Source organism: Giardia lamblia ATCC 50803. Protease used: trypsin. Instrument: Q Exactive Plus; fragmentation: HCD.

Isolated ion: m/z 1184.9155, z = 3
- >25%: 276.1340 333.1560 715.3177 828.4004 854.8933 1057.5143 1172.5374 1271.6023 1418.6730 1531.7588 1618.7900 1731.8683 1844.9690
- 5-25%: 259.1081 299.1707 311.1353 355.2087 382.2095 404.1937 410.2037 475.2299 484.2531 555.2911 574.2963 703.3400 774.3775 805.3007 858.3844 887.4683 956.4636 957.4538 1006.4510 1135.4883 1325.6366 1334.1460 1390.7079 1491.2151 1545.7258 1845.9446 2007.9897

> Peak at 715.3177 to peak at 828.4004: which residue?
The peaks are 113.0827 apart, matching leucine or isoleucine (L/I) with residue mass 113.0841.

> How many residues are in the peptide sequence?
Its length is 32 residues.

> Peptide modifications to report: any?
Yes, the peptide carries carbamidomethylation on C27.

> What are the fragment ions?
355.2087 -> y3, 484.2531 -> y4, 555.2911 -> y5, 715.3177 -> y6, 828.4004 -> y7, 956.4636 -> y8, 1057.5143 -> y9, 1172.5374 -> y10, 1271.6023 -> y11, 1418.6730 -> y12, 1531.7588 -> y13, 1618.7900 -> y14, 1731.8683 -> y15, 1844.9690 -> y16, 276.1340 -> b2, 333.1560 -> b3, 404.1937 -> b4, 475.2299 -> b5, 574.2963 -> b6, 703.3400 -> b7, 774.3775 -> b8, 887.4683 -> b9, 1545.7258 -> b15, 259.1081 -> b2-NH3, 299.1707 -> int. GAAV

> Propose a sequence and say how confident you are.
FQGAAVEALQESAENYIISLFVDTQLC(+57.02)AEHAK
Probability: 0.99
Other candidates: none found

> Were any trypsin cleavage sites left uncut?
None.

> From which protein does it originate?
Histone H3 (GL50803_00135231, E2RU29, Giardia intestinalis), residues 88 to 119.

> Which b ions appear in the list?
b2, b3, b4, b5, b6, b7, b8, b9 and b15.